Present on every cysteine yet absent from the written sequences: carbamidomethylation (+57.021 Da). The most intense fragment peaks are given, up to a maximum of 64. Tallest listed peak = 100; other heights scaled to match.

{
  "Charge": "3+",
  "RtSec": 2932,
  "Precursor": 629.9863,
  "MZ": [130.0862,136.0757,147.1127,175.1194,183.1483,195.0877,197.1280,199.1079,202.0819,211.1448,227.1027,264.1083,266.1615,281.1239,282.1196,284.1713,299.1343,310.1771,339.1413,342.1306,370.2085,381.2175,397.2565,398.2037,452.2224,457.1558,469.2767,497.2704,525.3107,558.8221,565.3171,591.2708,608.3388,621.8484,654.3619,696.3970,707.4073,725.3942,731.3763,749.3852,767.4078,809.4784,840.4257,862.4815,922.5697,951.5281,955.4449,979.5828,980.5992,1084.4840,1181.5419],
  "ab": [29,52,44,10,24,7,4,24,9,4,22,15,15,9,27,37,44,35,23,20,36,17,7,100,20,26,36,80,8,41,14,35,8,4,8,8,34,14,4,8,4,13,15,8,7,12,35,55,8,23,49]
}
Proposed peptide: VPSNVPLPEDDAEQLHK
ID confidence: 99%
PTMs: none
Chemical formula: C82H130N22O29
Monoisotopic mass: 1886.9374 Da
Intensity explained: 67%
Cleavages seen: 13 of 16
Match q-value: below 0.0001
Identified fragments: b4+ = 398.20; b5+ = 497.27; y10+ = 1181.54; int. PSN = 299.13; y1+ = 147.11; y2+ = 284.17; a4+ = 370.21; a5+ = 469.28; y10++ = 591.27; y8+ = 955.44; b7+ = 707.41; y1-NH3+ = 130.09; int. PEDD = 457.16; int. PE-CO = 199.11; int. PL-CO = 183.15; y9+ = 1084.48; int. PE = 227.10; int. PED = 342.13; y2-H2O+ = 266.16; y7+ = 840.43; y6+ = 725.39; int. SN = 202.08; int. PSN-H2O = 281.12; int. PSNVPL = 608.34; y5+ = 654.36; y4+ = 525.31; y3+ = 397.26; int. PL = 211.14; b2+ = 197.13
Looks chimeric with: SGHGLLTTLAYK (2+), giving b3+ = 282.12; y2+ = 310.18; b4+ = 339.14; b5+ = 452.22; b8+ = 767.41; y7+ = 809.48; b10+ = 951.53; y9+ = 979.58

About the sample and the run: This sample is of Arabidopsis thaliana origin. The sample: strain: Col-0; material: roots; treatment: naphthyl acetic acid; dose: 5 µM; time: 3 days after treatment (17 days growth); medium: 0.3x Murashige and Skoog, 1% sucrose, liquid; extract: anti-GFP co-immunoprecipitation of crosslinked microsomes. Protease: trypsin. The instrument in this experiment was Q Exactive.